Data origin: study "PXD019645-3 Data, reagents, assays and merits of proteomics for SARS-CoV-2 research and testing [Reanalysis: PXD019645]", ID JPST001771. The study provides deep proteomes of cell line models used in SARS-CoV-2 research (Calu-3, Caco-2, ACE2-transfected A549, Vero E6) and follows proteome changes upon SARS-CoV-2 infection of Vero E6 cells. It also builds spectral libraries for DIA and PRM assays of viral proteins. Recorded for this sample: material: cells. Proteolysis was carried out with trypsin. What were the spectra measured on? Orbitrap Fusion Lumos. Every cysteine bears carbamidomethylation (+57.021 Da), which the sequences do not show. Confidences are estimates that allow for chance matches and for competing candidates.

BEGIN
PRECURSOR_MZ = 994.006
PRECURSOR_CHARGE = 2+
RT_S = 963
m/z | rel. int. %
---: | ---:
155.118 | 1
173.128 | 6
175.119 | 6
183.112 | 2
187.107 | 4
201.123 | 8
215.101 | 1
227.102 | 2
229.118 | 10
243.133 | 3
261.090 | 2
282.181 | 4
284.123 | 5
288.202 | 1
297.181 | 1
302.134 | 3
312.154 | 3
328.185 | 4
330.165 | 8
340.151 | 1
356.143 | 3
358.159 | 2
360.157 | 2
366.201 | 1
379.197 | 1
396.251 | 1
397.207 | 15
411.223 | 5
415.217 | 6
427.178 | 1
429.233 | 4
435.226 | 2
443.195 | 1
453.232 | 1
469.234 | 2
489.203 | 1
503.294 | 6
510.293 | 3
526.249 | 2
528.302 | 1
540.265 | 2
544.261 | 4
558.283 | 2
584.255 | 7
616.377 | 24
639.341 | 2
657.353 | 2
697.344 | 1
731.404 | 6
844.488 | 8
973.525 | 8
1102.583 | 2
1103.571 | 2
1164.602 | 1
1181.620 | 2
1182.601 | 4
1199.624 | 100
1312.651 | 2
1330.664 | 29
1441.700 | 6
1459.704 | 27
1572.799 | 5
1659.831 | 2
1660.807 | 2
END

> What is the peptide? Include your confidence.
LDVSIEMPEELDISQLR [99%]

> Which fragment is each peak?
175.119: y1, 288.202: y2, 503.294: y4, 616.377: y5, 731.404: y6, 844.488: y7, 973.525: y8, 1102.583: y9, 1199.624: y10, 1330.664: y11, 1459.704: y12, 1572.799: y13, 1659.831: y14, 229.118: b2, 328.185: b3, 415.217: b4, 528.302: b5, 657.353: b6, 1181.620: y10-H2O, 1182.601: y10-NH3, 1312.651: y11-H2O, 1441.700: y12-H2O, 397.207: b4-H2O, 510.293: b5-H2O, 639.341: b6-H2O, 201.123: a2, 187.107: VS internal, 215.101: DV internal, 227.102: PE internal, 243.133: IE internal, 261.090: EM internal, 284.123: DVS-H2O internal, 302.134: DVS internal, 312.154: SIE-H2O internal, 330.165: SIE internal, 340.151: ELD-H2O internal, 356.143: PEE internal, 358.159: ELD internal, 429.233: VSIE internal, 584.255: PEELD internal, 697.344: PEELDI internal

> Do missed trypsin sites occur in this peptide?
No missed cleavages.

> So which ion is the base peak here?
Peak m/z 1199.624 -> y10: the last 10 residues (PEELDISQLR), charge 1+.

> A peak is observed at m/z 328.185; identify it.
m/z 328.185 is assigned as b3, that is, the first 3 residues (LDV), charge 1+.